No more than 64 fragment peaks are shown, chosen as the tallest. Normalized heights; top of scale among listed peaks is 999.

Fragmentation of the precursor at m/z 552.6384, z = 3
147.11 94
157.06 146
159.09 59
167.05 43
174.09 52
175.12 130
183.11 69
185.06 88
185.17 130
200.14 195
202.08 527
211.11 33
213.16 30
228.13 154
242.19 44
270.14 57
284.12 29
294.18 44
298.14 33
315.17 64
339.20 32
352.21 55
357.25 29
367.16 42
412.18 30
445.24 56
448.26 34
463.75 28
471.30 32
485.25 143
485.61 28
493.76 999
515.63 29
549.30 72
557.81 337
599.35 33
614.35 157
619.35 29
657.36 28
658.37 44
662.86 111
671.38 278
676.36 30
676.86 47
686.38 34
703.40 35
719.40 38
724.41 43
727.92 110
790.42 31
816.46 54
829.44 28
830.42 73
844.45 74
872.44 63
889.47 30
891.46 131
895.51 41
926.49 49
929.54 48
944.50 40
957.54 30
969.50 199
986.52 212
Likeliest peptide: SNLNLKPGEC[+57.0215]LRVR
Confidence in the match: very high
Mods: carbamidomethylation on C10
Elemental formula: C69H122N24O21S
Share of listed intensity explained: 71%
Cleavages seen: 8 of 13
Order taken from the database: S1-N2, G8-E9, C10-V13
Peaks accounted for: {"a(2)": 174.09, "y(1)": 175.12, "b(2)-NH3": 185.06, "int(NL-CO)": 200.14, "b(2)": 202.08, "int(NL)": 228.13, "int(LK)": 242.19, "int(PGE)": 284.12, "b(3)-NH3": 298.14, "b(3)": 315.17, "y(5)^2": 352.21, "b(4)-NH3": 412.18, "y(7)^2": 445.24, "y(8)-NH3^2": 485.25, "y(12)^3": 485.61, "y(8)^2": 493.76, "y(9)-NH3^2": 549.30, "y(9)^2": 557.81, "y(10)^2": 614.35, "y(11)-NH3^2": 662.86, "y(11)^2": 671.38, "y(5)-NH3": 686.38, "y(5)": 703.40, "y(12)-NH3^2": 719.40, "y(12)^2": 727.92, "y(7)-NH3": 872.44, "y(7)": 889.47, "y(8)-NH3": 969.50, "y(8)": 986.52}

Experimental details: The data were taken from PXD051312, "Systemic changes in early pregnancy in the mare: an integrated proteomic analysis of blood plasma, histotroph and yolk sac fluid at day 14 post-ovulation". The sample comes from Equus caballus. The study examines systemic proteome changes in early equine pregnancy by comparing blood plasma from pregnant and non-pregnant Thoroughbred mares at day 14 after ovulation. Plasma results were aligned with proteomes of uterine fluid (histotroph) and conceptus yolk sac fluid from 14-day pregnant mares. The digesting enzyme was trypsin. Note that fragmentation was by HCD.